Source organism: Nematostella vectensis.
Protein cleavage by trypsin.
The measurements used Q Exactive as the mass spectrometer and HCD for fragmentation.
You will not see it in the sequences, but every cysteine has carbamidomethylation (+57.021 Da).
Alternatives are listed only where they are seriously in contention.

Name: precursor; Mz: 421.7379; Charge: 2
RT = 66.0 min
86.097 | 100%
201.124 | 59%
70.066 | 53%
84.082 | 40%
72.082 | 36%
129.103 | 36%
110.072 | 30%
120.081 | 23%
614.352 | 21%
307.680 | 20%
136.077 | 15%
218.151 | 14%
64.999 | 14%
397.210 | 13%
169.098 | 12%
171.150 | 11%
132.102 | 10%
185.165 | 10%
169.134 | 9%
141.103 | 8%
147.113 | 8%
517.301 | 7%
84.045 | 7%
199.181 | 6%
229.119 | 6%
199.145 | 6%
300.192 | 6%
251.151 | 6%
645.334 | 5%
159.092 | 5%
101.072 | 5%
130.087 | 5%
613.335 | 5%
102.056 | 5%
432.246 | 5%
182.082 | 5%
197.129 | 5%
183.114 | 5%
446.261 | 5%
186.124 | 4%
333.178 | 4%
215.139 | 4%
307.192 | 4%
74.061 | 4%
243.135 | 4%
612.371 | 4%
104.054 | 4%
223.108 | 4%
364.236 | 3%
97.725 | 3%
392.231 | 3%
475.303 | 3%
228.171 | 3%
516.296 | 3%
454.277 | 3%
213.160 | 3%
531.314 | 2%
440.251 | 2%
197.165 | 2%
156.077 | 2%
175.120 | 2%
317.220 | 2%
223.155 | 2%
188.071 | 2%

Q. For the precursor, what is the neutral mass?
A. Evaluating 2 × (m/z − 1.00728) gives 841.461 Da.

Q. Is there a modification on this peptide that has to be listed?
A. No reportable modification.

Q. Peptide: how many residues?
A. Residue count: 8.

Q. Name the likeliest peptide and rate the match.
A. {"DLPALDAK": "99%"}

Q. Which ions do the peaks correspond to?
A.
ion	m/z
y1 +K	147.113
y2 +A	218.151
y3 +D	333.178
y4 +L	446.261
y5 +A	517.301
y6 +P	614.352
y6^2	307.680
b2 +DL	229.119
b4 +PA	397.210
y1-H2O	129.103
y1-NH3	130.087
a2	201.124
internal-PA-CO	141.103
internal-PA	169.098
immonium P	70.066
immonium K-NH3	84.082
immonium L/I	86.097

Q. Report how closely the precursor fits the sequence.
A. Compared with the calculated m/z (421.7345), the error amounts to +8.0 ppm.